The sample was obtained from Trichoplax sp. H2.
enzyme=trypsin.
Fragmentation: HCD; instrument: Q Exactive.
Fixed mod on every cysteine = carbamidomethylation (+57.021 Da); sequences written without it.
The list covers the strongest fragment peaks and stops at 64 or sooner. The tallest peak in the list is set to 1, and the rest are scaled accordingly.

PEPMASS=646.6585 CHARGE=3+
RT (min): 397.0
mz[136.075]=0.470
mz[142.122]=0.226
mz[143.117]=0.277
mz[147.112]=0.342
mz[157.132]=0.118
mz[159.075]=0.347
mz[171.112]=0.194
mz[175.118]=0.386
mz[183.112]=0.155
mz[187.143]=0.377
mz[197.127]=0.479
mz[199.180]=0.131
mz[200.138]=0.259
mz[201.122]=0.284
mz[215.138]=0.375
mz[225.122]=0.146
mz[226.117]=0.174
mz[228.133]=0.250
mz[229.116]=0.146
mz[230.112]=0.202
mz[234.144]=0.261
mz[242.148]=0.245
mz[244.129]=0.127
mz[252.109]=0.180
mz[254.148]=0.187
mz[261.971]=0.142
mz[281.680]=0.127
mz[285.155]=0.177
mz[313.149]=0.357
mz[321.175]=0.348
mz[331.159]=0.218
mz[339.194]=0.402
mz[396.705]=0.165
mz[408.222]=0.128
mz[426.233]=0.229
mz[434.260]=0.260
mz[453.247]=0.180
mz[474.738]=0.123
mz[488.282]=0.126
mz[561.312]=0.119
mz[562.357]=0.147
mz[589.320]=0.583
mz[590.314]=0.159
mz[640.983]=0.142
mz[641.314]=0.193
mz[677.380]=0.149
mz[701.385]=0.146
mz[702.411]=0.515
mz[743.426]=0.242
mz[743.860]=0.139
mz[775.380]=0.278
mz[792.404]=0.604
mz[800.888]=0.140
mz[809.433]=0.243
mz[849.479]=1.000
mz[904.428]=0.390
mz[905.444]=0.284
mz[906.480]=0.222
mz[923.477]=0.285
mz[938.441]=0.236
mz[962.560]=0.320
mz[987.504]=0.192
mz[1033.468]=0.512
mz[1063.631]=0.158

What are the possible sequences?
  [Gln->pyro-Glu]-QLLNHWEELDDKLSSK, probability 99%

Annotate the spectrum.
147.112: y1 +K, 234.144: y2 +S, 321.175: y3 +S, 434.260: y4 +L, 562.357: y5 +K, 281.680: y5^2, 677.380: y6 +D, 339.194: y6^2, 792.404: y7 +D, 396.705: y7^2, 453.247: y8^2 +L, 743.860: y12^2, 800.888: y13^2 +N, 225.122: b2 +[Gln->pyro-Glu]-QL, 775.380: b6, 904.428: b7 +E, 1033.468: b8 +E, 905.444: y15-NH3^2, 197.127: a2, 640.983: p-NH3^3, 641.314: p-NH3^3 isotope

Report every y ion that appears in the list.
y1, y2, y3, y4, y5, y6, y7, y8, y12 and y13.

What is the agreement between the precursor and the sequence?
The error is +0.3 ppm relative to the theoretical m/z of 646.6583.